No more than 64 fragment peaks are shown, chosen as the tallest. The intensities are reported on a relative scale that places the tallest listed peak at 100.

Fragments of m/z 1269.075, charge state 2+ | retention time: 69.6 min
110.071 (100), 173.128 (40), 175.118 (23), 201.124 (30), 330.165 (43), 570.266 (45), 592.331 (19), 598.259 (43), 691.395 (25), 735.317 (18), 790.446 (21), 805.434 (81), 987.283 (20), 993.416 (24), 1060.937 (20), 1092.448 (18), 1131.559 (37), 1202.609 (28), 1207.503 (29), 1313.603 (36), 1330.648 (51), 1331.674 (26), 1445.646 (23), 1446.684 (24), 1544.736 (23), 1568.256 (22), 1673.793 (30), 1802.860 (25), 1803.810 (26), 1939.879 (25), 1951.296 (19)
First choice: TVEMHHEEVDQAGPGDNVGFNVR, confident
Calculated mass: 2536.1401 Da
Matched intensity: 73%
Bond coverage: 13 of 22
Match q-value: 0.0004
Measured neutral mass: 2536.135 Da
Order not fixed by the main ion series: T1-V2, M4-H5, V9-D10, G13-D16, G19-V22
What each peak is: 110.071 -> imm(H); 173.128 -> a2; 175.118 -> y1; 201.124 -> b2; 330.165 -> b3; 592.331 -> y5; 598.259 -> b5; 691.395 -> y6; 735.317 -> b6; 805.434 -> y7; 993.416 -> b8; 1131.559 -> y11; 1202.609 -> y12; 1207.503 -> b10; 1313.603 -> y13-NH3; 1330.648 -> y13; 1544.736 -> y15; 1673.793 -> y16; 1802.860 -> y17; 1939.879 -> y18

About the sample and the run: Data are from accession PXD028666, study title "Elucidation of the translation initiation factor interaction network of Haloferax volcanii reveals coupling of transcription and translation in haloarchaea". The biological material was derived from Haloferax volcanii. The sample: material: cytoplasmic extract, nickel affinity eluate; extract: His6-tag co-affinity isolation, tryptic digest. Proteins were cut into peptides with trypsin. Fragmentation was carried out by HCD, with LTQ Orbitrap Velos as the instrument.